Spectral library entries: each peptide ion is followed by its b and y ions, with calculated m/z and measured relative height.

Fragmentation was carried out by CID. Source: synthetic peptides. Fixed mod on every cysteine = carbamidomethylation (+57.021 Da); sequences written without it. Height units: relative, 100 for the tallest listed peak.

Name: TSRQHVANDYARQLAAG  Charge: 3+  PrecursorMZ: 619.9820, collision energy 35
218.114|2% (y(3))
305.656|5% (b(5)++)
355.191|17% (b(6)++)
390.709|14% (b(7)++)
425.233|2% (y(8)++)
447.731|11% (b(8)++)
473.247|2% (b(4))
505.244|23% (b(9)++)
575.286|3% (y(11)++)
586.776|19% (b(10)++)
610.306|23% (b(5))
686.394|8% (y(7))
700.345|3% (b(12)++)
709.374|5% (b(6))
764.374|11% (b(13)++)
820.916|41% (b(14)++)
835.430|2% (y(15)++)
849.458|11% (y(8))
856.435|100% (b(15)++)
891.953|3% (b(16)++)
964.485|5% (y(9))
1078.528|6% (y(10))
1149.565|8% (y(11))

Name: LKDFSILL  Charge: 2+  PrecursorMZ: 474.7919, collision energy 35
242.186|11% (b(2))
245.186|40% (y(2))
352.703|2% (b(6)++)
357.213|2% (b(3))
358.270|5% (y(3))
409.245|47% (b(7)++)
418.250|2% (y(7)++)
445.302|14% (y(4))
504.282|16% (b(4))
591.314|7% (b(5))
592.370|4% (y(5))
704.398|80% (b(6))
707.397|10% (y(6))
817.482|100% (b(7))
835.492|6% (y(7))

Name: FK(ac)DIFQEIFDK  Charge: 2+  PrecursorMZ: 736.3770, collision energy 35
262.140|4% (y(2))
318.181|28% (b(2))
409.208|23% (y(3))
433.208|28% (b(3))
522.292|12% (y(4))
532.277|1% (b(8)++)
546.292|14% (b(4))
651.335|14% (y(5))
663.324|15% (b(10)++)
693.361|12% (b(5))
779.393|16% (y(6))
821.419|6% (b(6))
926.462|49% (y(7))
950.462|10% (b(7))
1039.546|24% (y(8))
1063.546|20% (b(8))
1154.573|100% (y(9))
1210.614|7% (b(9))
1324.678|1% (y(10))
1325.641|8% (b(10))

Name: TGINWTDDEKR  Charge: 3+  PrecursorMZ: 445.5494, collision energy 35
159.076|8% (b(2))
175.119|2% (y(1))
216.632|5% (y(3)++)
272.160|7% (b(3))
274.145|7% (y(4)++)
303.214|4% (y(2))
331.659|3% (y(5)++)
382.183|11% (y(6)++)
386.203|4% (b(4))
432.257|2% (y(3))
475.222|26% (y(7)++)
532.244|82% (y(8)++)
547.283|4% (y(4))
572.283|1% (b(5))
580.765|2% (b(10)++)
588.786|100% (y(9)++)
617.297|66% (y(10)++)
662.310|4% (y(5))
763.358|6% (y(6))
903.384|2% (b(8))

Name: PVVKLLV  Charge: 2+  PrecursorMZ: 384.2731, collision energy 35
118.086|4% (y(1))
197.128|32% (b(2))
231.170|4% (y(2))
269.192|2% (b(5)++)
296.197|5% (b(3))
325.734|41% (b(6)++)
344.254|1% (y(3))
424.292|4% (b(4))
472.349|8% (y(4))
537.376|5% (b(5))
571.418|100% (y(5))
650.460|16% (b(6))
670.486|15% (y(6))

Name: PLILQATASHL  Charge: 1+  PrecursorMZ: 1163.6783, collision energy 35
437.312|4% (b(4))
528.278|7% (y(5))
565.371|17% (b(5))
599.315|12% (y(6))
636.408|23% (b(6))
727.373|7% (y(7))
737.456|6% (b(7))
808.493|22% (b(8))
840.457|10% (y(8))
895.525|21% (b(9))
953.541|10% (y(9))
1032.584|100% (b(10))
1066.625|2% (y(10))